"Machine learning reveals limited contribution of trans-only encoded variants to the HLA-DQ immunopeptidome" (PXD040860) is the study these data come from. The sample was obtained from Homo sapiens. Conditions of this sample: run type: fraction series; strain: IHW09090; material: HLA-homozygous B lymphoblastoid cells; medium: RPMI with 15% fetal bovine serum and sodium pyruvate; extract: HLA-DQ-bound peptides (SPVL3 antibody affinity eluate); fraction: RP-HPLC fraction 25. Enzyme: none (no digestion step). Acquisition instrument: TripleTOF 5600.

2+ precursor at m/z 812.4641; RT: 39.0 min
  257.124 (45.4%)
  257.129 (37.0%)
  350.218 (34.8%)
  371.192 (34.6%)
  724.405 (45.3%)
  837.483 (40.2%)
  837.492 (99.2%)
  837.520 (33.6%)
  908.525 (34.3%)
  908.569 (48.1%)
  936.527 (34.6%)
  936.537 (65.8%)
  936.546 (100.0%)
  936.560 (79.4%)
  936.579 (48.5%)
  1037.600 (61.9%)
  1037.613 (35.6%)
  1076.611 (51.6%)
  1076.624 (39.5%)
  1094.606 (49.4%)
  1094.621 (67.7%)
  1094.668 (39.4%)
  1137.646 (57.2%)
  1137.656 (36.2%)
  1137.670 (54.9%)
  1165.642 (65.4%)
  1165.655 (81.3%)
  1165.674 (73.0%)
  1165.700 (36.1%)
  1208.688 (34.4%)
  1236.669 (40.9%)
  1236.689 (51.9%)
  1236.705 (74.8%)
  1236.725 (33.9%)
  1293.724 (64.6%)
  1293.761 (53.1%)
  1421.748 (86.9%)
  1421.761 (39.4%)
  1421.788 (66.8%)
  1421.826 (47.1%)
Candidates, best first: {"(+42.01)-SEPIRVLVTGAAGQIA": "99%"}
Monoisotopic mass: 1622.8992 Da; Error: +8.9 ppm; Share of listed intensity explained: 40%; Backbone bonds with an ion: 9 of 15; Protein: Malate dehydrogenase, cytoplasmic (MDH1, P40925); Position in protein: 2-17; Species: Homo sapiens; Precursor neutral mass: 1622.914 Da; Residues the ladder does not order: S1-V6, I15-A16
Fragment matches: 724.405 [b6]; 837.483 [b7]; 936.546 [b8]; 1037.600 [b9]; 1094.621 [b10]; 1165.655 [b11]; 1236.689 [b12]; 1293.724 [b13]; 1421.788 [b14]; 371.192 [y4-NH3]; 1137.670 [y12-H2O]; 1076.611 [b10-H2O]; 908.569 [a8]; 1208.688 [a12]; 257.124 [int. AGQ]